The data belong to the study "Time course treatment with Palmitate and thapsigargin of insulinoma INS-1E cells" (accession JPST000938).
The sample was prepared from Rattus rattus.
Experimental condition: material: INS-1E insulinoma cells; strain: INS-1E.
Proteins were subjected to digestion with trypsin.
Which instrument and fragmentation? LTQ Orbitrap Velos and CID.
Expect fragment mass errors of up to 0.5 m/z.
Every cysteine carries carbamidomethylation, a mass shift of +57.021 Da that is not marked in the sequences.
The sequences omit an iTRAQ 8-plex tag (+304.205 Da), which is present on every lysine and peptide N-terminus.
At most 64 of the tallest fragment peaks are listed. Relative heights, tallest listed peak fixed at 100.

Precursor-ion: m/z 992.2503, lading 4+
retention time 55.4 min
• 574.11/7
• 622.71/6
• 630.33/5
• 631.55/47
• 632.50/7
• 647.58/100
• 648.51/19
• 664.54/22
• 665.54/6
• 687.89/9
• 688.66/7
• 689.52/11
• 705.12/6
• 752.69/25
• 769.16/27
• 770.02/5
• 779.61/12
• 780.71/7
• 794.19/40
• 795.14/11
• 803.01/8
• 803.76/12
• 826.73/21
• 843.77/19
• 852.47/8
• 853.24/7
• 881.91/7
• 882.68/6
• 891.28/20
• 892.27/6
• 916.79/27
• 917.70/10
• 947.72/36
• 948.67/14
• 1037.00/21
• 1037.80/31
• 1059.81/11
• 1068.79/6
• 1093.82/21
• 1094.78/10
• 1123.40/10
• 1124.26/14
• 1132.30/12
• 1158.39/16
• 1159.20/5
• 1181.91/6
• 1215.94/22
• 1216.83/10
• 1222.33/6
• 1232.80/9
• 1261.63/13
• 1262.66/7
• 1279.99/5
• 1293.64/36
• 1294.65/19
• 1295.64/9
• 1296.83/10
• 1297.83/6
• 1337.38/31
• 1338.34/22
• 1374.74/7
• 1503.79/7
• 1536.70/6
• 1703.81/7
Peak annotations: y3 = 664.54, y4 = 779.61, y9 = 1293.64, y10 2+ = 705.12, y12 2+ = 769.16, y13 2+ = 826.73, y14 2+ = 891.28, y15 2+ = 947.72, y18 2+ = 1132.30, y19 2+ = 1181.91, y21 2+ = 1296.83, b3 = 689.52, b8 2+ = 574.11, b9 = 1261.63, b9 2+ = 631.55, b10 = 1374.74, b10 2+ = 687.89, b11 = 1503.79, b11 2+ = 752.69, b12 2+ = 803.01, b13 = 1703.81, b13 2+ = 852.47, b14 2+ = 916.79, b16 2+ = 1037.00, b17 2+ = 1093.82, b18 2+ = 1158.39, b19 2+ = 1215.94, b21 2+ = 1279.99, b22 2+ = 1337.38, y9 2+ or y3-NH3 = 647.58, y3 iso1 = 665.54, y4 iso1 = 780.71, b9 iso1 = 1262.66, y9 iso1 = 1294.65
Peptide candidates: {"LRDSANANDIETVQQLLEDGADPCAADDKGR": "99%"}
PTMs: only the fixed ones
Chemical formula: C149[13C]14H269N49[15N]2O61S
Precursor error: +1.9 ppm
Intensity explained: 65%
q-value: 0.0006
Precursor neutral mass: 3964.972 Da